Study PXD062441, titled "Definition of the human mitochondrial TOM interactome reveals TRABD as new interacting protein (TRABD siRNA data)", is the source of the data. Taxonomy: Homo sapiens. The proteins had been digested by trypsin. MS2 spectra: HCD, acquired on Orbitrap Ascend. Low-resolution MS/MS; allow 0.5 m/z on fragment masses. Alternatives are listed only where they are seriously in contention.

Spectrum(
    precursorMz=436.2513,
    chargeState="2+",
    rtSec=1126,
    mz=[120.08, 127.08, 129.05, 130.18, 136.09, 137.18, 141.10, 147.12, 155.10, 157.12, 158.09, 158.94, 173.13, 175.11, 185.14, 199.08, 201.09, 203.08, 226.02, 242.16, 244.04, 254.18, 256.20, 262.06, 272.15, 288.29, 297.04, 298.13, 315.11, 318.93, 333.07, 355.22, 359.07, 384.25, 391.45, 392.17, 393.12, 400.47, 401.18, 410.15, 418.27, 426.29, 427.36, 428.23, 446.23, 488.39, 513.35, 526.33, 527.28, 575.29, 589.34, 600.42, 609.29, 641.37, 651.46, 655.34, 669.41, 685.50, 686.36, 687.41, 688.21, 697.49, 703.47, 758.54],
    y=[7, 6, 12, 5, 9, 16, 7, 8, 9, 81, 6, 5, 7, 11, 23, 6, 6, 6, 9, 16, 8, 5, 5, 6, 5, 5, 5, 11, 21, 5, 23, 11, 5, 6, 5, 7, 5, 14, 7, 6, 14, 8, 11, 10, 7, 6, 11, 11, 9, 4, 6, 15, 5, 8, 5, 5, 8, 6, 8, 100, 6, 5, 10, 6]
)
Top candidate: AISSSAISK[Label:13C(6)15N(2)]
How sure: 0.99
PTMs: a heavy SILAC label on K9 | Share of listed intensity explained: 49% | Backbone bonds with an ion: 7 of 8 | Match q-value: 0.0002 | Source protein: Cleavage and polyadenylation specificity factor subunit 7 (CPSF7, Q8N684) | Position in protein: 346-354 | Protein's organism: Homo sapiens
Peak labels: 137.18 y1-H2O; 155.10 y1; 157.12 a2; 185.14 b2; 242.16 y2; 254.18 b3-H2O; 272.15 b3; 355.22 y3; 418.27 a5; 426.29 y4; 427.36 prec-H2O 2+; 446.23 b5; 513.35 y5; 600.42 y6; 669.41 y7-H2O; 687.41 y7; 688.21 y7 isotope